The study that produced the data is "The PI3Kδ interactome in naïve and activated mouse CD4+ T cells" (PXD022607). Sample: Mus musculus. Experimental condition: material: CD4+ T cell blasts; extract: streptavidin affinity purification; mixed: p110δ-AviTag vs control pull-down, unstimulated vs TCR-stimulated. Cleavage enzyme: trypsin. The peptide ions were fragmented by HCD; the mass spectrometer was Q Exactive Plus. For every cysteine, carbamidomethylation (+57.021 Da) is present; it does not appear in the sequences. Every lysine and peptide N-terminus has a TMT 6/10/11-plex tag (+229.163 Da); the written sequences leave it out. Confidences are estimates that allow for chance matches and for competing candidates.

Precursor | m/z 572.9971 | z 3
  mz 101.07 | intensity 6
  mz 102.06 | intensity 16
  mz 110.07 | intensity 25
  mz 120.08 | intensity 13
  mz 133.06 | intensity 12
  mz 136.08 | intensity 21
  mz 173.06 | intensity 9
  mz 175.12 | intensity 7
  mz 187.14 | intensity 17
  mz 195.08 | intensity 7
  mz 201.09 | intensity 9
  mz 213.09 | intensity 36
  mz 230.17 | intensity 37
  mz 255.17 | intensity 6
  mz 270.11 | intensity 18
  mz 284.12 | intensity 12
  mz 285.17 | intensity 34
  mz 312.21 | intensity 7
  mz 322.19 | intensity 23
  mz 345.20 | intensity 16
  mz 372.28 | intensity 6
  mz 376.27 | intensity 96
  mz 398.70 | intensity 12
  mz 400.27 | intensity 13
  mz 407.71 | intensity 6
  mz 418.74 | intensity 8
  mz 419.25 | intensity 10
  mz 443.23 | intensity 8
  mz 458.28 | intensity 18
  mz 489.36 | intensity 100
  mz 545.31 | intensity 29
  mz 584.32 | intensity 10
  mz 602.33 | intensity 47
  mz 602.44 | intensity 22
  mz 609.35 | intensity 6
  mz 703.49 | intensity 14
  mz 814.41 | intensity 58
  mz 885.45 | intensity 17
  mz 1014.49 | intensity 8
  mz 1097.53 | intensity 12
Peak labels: y1 +K 376.27; y2 +L 489.36; y3 +L 602.44; y4 +T 703.49; b1 +D 345.20; b2 +L 458.28; b3 +S 545.31; b4 +G 602.33; b6 +PD 814.41; b7 +A 885.45; b8 +E 1014.49; b4-H2O 584.32; b9-H2O 1097.53; int AE 201.09; int PD 213.09; int GPD 270.11; int PDA 284.12; E immonium 102.06; intact tag 230.17
ID: DLSGPDAETLLK - firm, 99%
Theoretical neutral mass: 1715.9711 Da; Precursor error: -1.0 ppm; Explained intensity: 69%; Protein: Tyrosine-protein phosphatase non-receptor type 6 (Ptpn6, P29351); Residues: 8-19; Species: Mus musculus; Measured neutral mass: 1715.969 Da